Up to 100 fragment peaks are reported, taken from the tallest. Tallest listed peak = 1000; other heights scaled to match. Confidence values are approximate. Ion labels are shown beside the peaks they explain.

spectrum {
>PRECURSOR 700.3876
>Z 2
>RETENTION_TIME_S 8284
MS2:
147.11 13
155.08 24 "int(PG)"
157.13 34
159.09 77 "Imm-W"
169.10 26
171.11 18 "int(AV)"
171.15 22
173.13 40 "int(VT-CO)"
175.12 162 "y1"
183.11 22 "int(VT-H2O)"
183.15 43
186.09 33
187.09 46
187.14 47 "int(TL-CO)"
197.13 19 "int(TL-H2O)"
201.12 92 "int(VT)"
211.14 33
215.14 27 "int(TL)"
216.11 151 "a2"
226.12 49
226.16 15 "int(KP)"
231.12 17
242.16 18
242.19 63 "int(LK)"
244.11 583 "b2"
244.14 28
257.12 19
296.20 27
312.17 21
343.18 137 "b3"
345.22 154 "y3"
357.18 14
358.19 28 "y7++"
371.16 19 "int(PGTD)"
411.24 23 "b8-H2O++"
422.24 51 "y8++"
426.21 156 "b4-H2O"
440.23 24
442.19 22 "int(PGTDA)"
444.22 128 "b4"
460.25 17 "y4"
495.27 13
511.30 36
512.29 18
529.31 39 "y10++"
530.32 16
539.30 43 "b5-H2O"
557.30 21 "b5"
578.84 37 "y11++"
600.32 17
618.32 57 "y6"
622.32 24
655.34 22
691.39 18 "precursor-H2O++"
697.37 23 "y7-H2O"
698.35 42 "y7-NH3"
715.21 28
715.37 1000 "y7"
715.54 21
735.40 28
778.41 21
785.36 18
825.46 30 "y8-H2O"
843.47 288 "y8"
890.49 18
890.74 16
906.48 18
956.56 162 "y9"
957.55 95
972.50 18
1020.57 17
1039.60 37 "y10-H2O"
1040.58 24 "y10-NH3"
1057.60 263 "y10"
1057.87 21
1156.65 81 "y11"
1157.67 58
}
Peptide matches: {"GWVTLKPGTDAVR": 0.99}
PTMs: none; Chemical formula: C63H102N18O18; Monoisotopic mass: 1398.7619 Da; Explained intensity: 81%; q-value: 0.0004; From protein: Lipoprotein (Rmet_4988, Q1LDC6); Position in protein: 152-164; Taxon: Cupriavidus metallidurans; Measured neutral mass: 1398.761 Da; Stretches of unproven order: G1-W2, G8-T9, A11-V12

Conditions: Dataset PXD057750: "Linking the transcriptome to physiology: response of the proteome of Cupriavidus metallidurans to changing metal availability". Species sampled: Cupriavidus metallidurans CH34. Cupriavidus metallidurans CH34 and its plasmid-free derivative AE104 were challenged with a toxic metal mix or starved of metals with EDTA and compared with untreated controls. Label-free bottom-up proteomics measured the proteome changes after 3 hours (1.5 cell duplications), in soluble and membrane fractions. Conditions of this sample: medium: Tris-buffered mineral salt medium with sodium gluconate. The proteins were cleaved with trypsin. Peptides were fragmented with HCD and the spectra were recorded on Orbitrap Exploris 480.